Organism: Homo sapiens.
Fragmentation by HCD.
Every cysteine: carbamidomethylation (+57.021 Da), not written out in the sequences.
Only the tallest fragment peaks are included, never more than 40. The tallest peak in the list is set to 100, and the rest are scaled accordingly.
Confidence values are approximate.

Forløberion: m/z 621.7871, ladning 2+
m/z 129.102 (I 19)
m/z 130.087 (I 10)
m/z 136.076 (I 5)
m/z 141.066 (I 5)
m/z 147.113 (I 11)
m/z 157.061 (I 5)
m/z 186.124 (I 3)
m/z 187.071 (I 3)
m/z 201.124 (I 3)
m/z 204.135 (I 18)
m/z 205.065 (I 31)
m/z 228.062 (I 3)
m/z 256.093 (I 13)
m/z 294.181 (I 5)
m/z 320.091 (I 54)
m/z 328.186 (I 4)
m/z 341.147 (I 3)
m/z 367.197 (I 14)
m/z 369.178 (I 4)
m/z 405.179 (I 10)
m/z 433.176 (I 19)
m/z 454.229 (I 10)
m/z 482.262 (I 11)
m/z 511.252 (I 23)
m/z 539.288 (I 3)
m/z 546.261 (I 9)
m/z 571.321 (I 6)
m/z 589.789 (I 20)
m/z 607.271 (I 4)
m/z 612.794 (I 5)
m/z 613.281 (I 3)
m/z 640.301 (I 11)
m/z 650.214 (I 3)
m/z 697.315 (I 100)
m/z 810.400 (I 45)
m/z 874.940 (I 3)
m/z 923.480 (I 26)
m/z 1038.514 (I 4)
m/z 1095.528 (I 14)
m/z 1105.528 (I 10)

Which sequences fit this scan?
M[Oxidation]GDLLGEGSYGK - high

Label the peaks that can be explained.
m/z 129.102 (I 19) [y1-H2O+]
m/z 130.087 (I 10) [y1-NH3+]
m/z 136.076 (I 5) [Imm-Y]
m/z 141.066 (I 5) [b2-CH4SO+]
m/z 147.113 (I 11) [y1+]
m/z 157.061 (I 5) [n/a]
m/z 186.124 (I 3) [y2-H2O+]
m/z 187.071 (I 3) [GE internal]
m/z 201.124 (I 3) [n/a]
m/z 204.135 (I 18) [y2+]
m/z 205.065 (I 31) [b2+]
m/z 228.062 (I 3) [n/a]
m/z 256.093 (I 13) [b3-CH4SO+]
m/z 294.181 (I 5) [n/a]
m/z 320.091 (I 54) [b3+]
m/z 328.186 (I 4) [n/a]
m/z 341.147 (I 3) [n/a]
m/z 367.197 (I 14) [y3+]
m/z 369.178 (I 4) [b4-CH4SO+]
m/z 405.179 (I 10) [a4+]
m/z 433.176 (I 19) [b4+]
m/z 454.229 (I 10) [y4+]
m/z 482.262 (I 11) [b5-CH4SO+]
m/z 511.252 (I 23) [y5+]
m/z 539.288 (I 3) [n/a]
m/z 546.261 (I 9) [b5+]
m/z 571.321 (I 6) [n/a]
m/z 589.789 (I 20) [precursor-CH4SO++]
m/z 607.271 (I 4) [n/a]
m/z 612.794 (I 5) [n/a]
m/z 613.281 (I 3) [precursor-NH3++]
m/z 640.301 (I 11) [y6+]
m/z 650.214 (I 3) [n/a]
m/z 697.315 (I 100) [y7+]
m/z 810.400 (I 45) [y8+]
m/z 874.940 (I 3) [n/a]
m/z 923.480 (I 26) [y9+]
m/z 1038.514 (I 4) [y10+]
m/z 1095.528 (I 14) [y11+]
m/z 1105.528 (I 10) [n/a]

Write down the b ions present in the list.
b2, b3, b4 and b5.

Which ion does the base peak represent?
Ion: y7+. m/z: 697.315. Corresponds to the last 7 residues (GEGSYGK), charge 1+.

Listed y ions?
y1, y2, y3, y4, y5, y6, y7, y8, y9, y10 and y11.